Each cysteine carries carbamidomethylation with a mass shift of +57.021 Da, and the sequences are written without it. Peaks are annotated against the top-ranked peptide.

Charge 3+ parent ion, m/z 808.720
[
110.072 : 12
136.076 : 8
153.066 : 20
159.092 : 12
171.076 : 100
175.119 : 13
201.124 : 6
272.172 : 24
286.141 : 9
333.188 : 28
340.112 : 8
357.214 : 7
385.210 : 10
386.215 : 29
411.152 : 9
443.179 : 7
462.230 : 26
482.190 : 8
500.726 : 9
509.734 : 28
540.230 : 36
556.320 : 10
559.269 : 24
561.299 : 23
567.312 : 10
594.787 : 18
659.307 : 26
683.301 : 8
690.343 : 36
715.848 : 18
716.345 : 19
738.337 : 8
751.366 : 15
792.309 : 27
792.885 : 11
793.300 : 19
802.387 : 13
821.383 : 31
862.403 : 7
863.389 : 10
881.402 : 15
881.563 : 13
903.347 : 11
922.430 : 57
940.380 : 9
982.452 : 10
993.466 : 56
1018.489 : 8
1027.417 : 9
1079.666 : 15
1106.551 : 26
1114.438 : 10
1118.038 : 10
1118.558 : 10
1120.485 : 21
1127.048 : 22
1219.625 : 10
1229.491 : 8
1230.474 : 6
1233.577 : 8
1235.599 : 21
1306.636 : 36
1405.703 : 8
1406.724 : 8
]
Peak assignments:
m/z 175.119: y1+ +R
m/z 333.188: y3+ +SA
m/z 462.230: y4+ +E
m/z 561.299: y5+ +V
m/z 690.343: y6+ +E
m/z 821.383: y7+ +M
m/z 922.430: y8+ +T
m/z 993.466: y9+ +A
m/z 1106.551: y10+ +L
m/z 1235.599: y11+ +E
m/z 1306.636: y12+ +A
m/z 1405.703: y13+ +V
m/z 1127.048: y22++
m/z 716.345: b14++
m/z 802.387: b16++ +AT
m/z 1118.038: y22-H2O++
m/z 340.112: b3-H2O+
m/z 411.152: b4-H2O+
m/z 482.190: b5-H2O+
m/z 286.141: SPT internal
m/z 385.210: AELA internal
m/z 110.072: Imm-H
Match: [+42.0106]-EEGAAPSPTHVAELATMEVESAR [high, 99%]
Modifications: acetylation on the N-terminus
Formula: C101H162N28O39S
Monoisotopic mass: 2423.1275 Da
Explained intensity: 42%
Source protein: Sorting nexin-15 (SNX15, Q9NRS6)
Residues: 221-243
Organism: Homo sapiens
Measured neutral mass: 2423.138 Da

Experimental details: The sample was sourced from Homo sapiens. Proteins were cut into peptides with trypsin. Fragmentation: HCD.